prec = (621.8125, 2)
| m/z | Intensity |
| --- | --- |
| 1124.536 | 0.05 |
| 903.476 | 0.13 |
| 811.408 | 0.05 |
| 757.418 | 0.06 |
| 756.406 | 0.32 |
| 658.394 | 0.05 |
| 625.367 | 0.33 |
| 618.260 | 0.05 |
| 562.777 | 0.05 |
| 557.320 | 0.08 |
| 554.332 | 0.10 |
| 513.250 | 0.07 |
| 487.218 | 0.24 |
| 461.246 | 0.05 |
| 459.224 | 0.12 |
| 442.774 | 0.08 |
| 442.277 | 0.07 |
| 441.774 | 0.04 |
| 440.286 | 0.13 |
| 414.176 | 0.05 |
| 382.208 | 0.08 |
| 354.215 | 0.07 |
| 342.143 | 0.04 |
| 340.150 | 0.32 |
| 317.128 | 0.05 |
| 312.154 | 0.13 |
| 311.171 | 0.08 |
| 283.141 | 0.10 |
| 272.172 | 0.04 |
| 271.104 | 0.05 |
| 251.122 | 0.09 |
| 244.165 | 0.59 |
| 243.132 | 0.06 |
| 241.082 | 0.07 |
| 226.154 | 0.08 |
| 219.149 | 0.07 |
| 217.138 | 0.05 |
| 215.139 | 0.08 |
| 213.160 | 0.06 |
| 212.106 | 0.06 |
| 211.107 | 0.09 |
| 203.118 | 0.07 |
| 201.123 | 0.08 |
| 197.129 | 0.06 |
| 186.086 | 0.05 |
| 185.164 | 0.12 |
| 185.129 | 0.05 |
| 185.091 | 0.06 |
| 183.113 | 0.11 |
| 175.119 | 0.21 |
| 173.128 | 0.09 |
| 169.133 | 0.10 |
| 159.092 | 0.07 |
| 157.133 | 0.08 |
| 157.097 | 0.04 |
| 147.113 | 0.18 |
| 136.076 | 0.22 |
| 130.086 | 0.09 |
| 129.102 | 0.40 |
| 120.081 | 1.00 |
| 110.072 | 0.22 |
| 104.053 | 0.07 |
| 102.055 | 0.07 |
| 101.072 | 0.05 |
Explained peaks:
147.113: y1 +K
244.165: y2 +P
440.286: y4 +PV
554.332: y5 +N
625.367: y6 +A
756.406: y7 +M
903.476: y8 +F
241.082: b2 +(pyro)-QE
340.150: b3 +V
487.218: b4 +F
618.260: b5 +M
129.102: y1-H2O
130.086: y1-NH3
226.154: y2-H2O
312.154: a3
459.224: a4
169.133: int PV-CO
186.086: int AN
197.129: int PV
283.141: int ANP
311.171: int NPV
317.128: int MAN
382.208: int ANPV
101.072: Imm-Q
102.055: Imm-E
104.053: Imm-M
120.081: Imm-F
Hits:
1) (pyro)-QEVFMANPVPK, probability 0.99
Mods: cyclisation to pyroglutamate on the N-terminus
Elemental formula: C57H87N13O16S
Calculated mass: 1241.6114 Da
Mass error: -0.8 ppm
Share of listed intensity explained: 63%
Observed mass: 1241.610 Da
Residues whose order the peaks leave open: Q1-E2, P8-V9

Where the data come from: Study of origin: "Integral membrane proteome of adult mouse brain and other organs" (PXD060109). Sample source (organism): Mus musculus. Experimental condition: genotype: wild type; material: skeletal muscle; extract: integral membrane fraction (carbonate-extracted); time: adult. The proteins had been digested by trypsin.